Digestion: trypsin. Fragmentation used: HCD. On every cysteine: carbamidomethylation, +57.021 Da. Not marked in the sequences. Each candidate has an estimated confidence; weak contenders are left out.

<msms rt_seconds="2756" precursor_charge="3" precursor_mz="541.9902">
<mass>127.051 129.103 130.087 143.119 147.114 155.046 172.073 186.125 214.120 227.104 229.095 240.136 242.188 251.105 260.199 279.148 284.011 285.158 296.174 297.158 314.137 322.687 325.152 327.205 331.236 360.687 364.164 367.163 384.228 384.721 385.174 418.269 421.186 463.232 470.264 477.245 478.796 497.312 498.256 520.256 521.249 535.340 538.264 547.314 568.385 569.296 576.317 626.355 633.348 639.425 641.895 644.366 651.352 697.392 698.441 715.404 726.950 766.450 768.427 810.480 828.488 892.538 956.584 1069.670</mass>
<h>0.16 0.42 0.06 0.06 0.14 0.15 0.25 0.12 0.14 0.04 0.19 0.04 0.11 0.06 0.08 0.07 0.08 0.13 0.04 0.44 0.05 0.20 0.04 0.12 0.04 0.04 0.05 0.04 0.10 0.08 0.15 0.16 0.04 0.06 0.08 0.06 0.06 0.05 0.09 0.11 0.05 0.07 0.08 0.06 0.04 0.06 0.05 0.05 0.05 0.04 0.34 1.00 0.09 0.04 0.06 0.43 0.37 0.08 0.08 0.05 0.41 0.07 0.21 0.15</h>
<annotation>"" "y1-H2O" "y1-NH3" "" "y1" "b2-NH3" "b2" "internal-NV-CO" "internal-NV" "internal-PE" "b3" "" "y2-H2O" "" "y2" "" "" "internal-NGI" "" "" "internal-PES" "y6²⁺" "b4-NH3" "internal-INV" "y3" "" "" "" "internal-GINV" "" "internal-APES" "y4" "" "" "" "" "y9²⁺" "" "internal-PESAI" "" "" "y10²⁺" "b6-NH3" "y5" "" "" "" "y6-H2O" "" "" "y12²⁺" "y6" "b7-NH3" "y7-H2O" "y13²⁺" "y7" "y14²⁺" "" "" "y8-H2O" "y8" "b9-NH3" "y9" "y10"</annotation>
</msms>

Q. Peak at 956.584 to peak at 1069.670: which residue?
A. The match is leucine or isoleucine (L/I): gap 113.086, residue mass 113.084.

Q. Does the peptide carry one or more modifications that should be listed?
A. No modifications to list.

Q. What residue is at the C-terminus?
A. K, that is, lysine.

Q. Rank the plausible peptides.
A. GNGINVLKIAPESAIK 99%